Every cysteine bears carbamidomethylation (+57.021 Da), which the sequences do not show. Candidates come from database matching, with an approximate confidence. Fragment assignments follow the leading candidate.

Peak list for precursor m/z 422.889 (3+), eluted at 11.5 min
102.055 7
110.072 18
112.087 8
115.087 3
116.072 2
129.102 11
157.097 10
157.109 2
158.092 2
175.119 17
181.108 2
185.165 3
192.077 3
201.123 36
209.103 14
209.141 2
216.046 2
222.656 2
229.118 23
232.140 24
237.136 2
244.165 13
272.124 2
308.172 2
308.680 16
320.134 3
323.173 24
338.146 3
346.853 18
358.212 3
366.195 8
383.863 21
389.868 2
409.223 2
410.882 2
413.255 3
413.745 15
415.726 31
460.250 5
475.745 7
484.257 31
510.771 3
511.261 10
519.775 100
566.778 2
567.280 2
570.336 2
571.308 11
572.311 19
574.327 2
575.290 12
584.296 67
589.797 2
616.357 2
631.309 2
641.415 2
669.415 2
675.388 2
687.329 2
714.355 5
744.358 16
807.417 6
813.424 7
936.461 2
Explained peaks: 102.055 is immonium E, 110.072 is immonium H, 112.087 is immonium R-NH3, 157.109 is y_1-H2O, 158.092 is y_1-NH3, 175.119 is y_1, 181.108 is int. AH-CO, 201.123 is a_2, 209.103 is int. AH, 209.141 is int. HV-CO, 229.118 is b_2, 232.140 is y_2, 237.136 is int. HV, 308.172 is int. AHV, 308.680 is y_5^2, 320.134 is int. EAH-H2O, 323.173 is y_8^3, 338.146 is int. EAH, 346.853 is y_9^3, 366.195 is y_6^2, 389.868 is y_10^3, 415.726 is y_7^2, 460.250 is y_4, 475.745 is y_8-NH3^2, 484.257 is y_8^2, 510.771 is y_9-H2O^2, 511.261 is y_9-NH3^2, 519.775 is y_9^2, 575.290 is y_10-H2O^2, 584.296 is y_10^2, 616.357 is y_5, 714.355 is y_6-NH3, 807.417 is b_7, 813.424 is y_7-NH3
Suggested sequence: VEAHVDRVEGR
Est. probability: 0.99
Modifications: none
Chemical formula: C52H87N19O18
Calculated monoisotopic mass: 1265.6476 Da
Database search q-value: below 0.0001
Protein: Acyl-coenzyme A thioesterase THEM4 (FRAAL4781, Q0RGG5)
Protein's organism: Frankia alni
Observed mass: 1265.645 Da
Order not fixed by the main ion series: V8-E9

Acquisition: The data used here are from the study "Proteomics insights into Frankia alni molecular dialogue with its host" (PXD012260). In terms of species, the sample is from Frankia alni ACN14a. Conditions of this sample: strain: ACN14a. For digestion, trypsin was used. Instrument for these spectra: Q Exactive.